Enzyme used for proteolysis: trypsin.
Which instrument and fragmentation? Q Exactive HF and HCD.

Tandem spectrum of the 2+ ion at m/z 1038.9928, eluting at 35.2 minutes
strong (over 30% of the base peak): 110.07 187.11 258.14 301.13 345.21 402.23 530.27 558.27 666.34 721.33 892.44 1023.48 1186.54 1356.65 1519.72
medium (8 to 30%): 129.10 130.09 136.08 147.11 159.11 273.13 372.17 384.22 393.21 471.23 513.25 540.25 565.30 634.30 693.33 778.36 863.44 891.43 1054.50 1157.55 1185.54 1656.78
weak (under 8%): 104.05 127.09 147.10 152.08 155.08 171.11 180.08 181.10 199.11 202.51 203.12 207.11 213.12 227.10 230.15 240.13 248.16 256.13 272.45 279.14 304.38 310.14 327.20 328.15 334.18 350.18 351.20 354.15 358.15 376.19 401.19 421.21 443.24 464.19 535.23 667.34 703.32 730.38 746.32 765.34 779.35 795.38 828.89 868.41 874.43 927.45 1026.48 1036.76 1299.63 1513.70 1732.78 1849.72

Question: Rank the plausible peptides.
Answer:
#1 SVAYHYGLYMPETYGPTK [firm, 99%]

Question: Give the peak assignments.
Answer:
104.05,M immonium
110.07,H immonium
127.09,internal GP-CO
129.10,y1-H2O
130.09,y1-NH3
136.08,Y immonium
147.11,y1
155.08,internal GP
159.11,a2
171.11,internal VA
181.10,internal PT-H2O
187.11,b2
199.11,internal PT
227.10,internal PE
230.15,a3
240.13,b3-H2O
248.16,y2
256.13,internal GPT
258.14,b3
273.13,internal YH-CO
301.13,internal YH
310.14,internal PET-H2O
327.20,y3-H2O
328.15,internal PET
334.18,internal VAY
345.21,y3
358.15,internal HYG
372.17,internal AYH
384.22,y4-H2O
393.21,a4
402.23,y4
421.21,b4
464.19,internal YHY
471.23,internal VAYH
530.27,a5
535.23,internal AYHY
540.25,b5-H2O
558.27,b5
565.30,y5
666.34,y6
693.33,a6
703.32,b6-H2O
721.33,b6
778.36,b7
828.89,y14++
863.44,a8
874.43,y8-H2O
891.43,b8
892.44,y8
1023.48,y9
1054.50,b9
1185.54,b10
1186.54,y10
1299.63,y11
1356.65,y12
1519.72,y13
1656.78,y14
1732.78,b15